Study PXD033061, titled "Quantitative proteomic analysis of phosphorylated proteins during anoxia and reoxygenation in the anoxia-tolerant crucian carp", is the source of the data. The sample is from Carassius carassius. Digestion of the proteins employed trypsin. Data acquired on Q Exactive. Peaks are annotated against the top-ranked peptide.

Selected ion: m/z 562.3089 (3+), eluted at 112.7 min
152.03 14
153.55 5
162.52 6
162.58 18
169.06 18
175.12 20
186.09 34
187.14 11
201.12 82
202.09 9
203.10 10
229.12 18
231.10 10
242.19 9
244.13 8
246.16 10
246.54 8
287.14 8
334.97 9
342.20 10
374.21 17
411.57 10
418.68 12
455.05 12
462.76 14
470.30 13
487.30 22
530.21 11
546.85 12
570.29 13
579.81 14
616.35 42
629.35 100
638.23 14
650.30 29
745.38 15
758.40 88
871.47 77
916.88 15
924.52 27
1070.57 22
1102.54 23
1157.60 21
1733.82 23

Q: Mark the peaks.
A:
- y1, 175.12
- y2, 246.16
- y3, 374.21
- y4, 487.30
- y5, 616.35
- y6, 745.38
- y9, 1102.54
- b2, 229.12
- b3, 342.20
- a2, 201.12
- int(LLKD), 470.30

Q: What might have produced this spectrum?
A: DILLKDELEELQAR
Certainty: almost certain, 99%
Other contenders: none close
Probable second peptide in the scan: GQETLSAQLEGFLHR (3+), giving b2 186.09, y5 629.35, y6 758.40, y7 871.47, y9 1070.57, y10 1157.60